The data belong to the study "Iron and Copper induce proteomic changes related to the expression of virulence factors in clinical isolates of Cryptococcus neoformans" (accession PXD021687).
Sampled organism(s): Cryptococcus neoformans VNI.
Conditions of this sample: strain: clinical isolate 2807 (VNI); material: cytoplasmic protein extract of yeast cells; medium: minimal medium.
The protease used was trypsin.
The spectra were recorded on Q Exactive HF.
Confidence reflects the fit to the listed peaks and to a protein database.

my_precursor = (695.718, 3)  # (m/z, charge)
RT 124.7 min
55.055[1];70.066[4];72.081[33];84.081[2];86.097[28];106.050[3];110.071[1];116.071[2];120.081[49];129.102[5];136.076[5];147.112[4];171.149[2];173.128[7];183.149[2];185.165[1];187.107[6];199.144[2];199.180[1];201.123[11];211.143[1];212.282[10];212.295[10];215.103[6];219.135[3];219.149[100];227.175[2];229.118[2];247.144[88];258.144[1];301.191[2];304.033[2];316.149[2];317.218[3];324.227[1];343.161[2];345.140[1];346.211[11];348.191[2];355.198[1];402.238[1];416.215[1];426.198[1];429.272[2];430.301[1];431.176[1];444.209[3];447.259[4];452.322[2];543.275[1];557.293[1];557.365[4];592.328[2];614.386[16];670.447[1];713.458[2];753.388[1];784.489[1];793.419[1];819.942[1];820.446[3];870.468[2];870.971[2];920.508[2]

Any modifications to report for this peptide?
No modifications to list.

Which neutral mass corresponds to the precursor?
The expression (m/z − 1.00728) × 3 evaluates to 2084.132 Da.

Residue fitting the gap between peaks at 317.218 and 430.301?
The two peaks differ by 113.083; this matches leucine or isoleucine (L/I), residue mass 113.084.

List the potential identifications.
{"FVVTGADVIHDFAVPSLGLK": "99%"}

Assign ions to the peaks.
mz,ion
70.066,imm. P
72.081,imm. V
84.081,imm. K-NH3
86.097,imm. L/I
110.071,imm. H
120.081,imm. F
129.102,y1-H2O
147.112,y1
171.149,internal VV-CO
173.128,internal VT-CO
187.107,internal DV-CO
199.144,internal VV
201.123,internal VT
215.103,internal DV
219.149,a2
247.144,b2
258.144,internal VTG
317.218,y3
343.161,internal GADV
345.140,internal TGAD
346.211,b3
355.198,internal AVPS
430.301,y4
447.259,b4
592.328,y11^2
614.386,y6
713.458,y7
784.489,y8
819.942,y16^2
870.468,y17^2
870.971,y17^2 M+1

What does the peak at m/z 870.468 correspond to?
You are looking at y17^2 at m/z 870.468, which corresponds to the last 17 residues (TGADVIHDFAVPSLGLK), charge 2+.

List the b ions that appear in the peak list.
b2, b3 and b4.